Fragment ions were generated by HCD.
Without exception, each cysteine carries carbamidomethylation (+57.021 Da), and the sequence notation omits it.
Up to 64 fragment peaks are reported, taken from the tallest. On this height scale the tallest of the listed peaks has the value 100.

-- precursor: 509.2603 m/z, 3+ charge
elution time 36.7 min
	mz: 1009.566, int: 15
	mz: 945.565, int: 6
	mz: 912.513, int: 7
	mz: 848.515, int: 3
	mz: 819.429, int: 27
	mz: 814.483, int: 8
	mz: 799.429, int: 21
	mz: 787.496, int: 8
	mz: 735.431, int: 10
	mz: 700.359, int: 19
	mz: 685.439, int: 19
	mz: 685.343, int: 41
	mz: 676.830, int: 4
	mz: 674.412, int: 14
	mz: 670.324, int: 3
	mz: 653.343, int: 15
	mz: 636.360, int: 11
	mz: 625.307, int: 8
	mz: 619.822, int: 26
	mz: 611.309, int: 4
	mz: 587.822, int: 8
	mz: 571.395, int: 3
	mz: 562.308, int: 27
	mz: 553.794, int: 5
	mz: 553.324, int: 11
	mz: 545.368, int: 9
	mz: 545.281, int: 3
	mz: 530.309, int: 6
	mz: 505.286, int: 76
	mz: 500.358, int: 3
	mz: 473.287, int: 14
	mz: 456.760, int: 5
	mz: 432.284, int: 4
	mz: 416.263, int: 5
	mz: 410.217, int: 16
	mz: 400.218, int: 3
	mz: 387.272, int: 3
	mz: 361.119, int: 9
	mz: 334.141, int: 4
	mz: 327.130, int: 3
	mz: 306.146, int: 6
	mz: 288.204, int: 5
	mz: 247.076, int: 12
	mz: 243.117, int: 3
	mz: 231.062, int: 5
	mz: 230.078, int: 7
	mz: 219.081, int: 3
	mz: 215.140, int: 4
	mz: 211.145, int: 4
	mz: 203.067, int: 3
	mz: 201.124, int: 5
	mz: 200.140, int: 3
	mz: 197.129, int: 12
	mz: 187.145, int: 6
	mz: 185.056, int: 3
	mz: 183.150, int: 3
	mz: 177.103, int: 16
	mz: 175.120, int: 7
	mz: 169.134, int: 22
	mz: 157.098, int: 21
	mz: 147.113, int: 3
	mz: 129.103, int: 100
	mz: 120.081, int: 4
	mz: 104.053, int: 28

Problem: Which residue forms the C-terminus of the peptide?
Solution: Residue: arginine (R).

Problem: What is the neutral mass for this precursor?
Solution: The expression (m/z − 1.00728) × 3 evaluates to 1524.759 Da.

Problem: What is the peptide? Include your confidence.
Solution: GVMDNPLVM[Oxidation]HQLR
Certainty: secure

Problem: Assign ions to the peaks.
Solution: immonium M (104.053), a_2 (129.103), b_2 (157.098), y_1 (175.120), internal PL-CO (183.150), internal PL (211.145), internal MD-CO (219.081), internal DN (230.078), internal MD (247.076), y_2 (288.204), internal DNP (327.130), internal MDN (361.119), y_6^2+ (400.218), y_3 (416.263), y_7^2+ (456.760), y_8-CH4SO^2+ (473.287), y_8^2+ (505.286), y_9-CH4SO^2+ (530.309), y_4 (553.324), y_9-NH3^2+ (553.794), y_9^2+ (562.308), y_10-CH4SO^2+ (587.822), y_10-NH3^2+ (611.309), y_10^2+ (619.822), y_5-CH4SO (636.360), y_11-CH4SO^2+ (653.343), y_11-NH3^2+ (676.830), y_11^2+ (685.343), y_5 (700.359), y_6-CH4SO (735.431), y_6 (799.429), y_7-CH4SO (848.515), y_7 (912.513), y_8-CH4SO (945.565), y_8 (1009.566)

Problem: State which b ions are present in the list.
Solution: b2.

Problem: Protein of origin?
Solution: Myosin-6 (MYH6, P13533), residues 684 to 696 (shared; other genes: 1).

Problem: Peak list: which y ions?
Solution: y1, y2, y3, y4, y5, y6, y7, y8, y9, y10 and y11.

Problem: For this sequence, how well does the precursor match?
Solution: That is an error of +3.3 ppm, since the calculated m/z is 509.2586.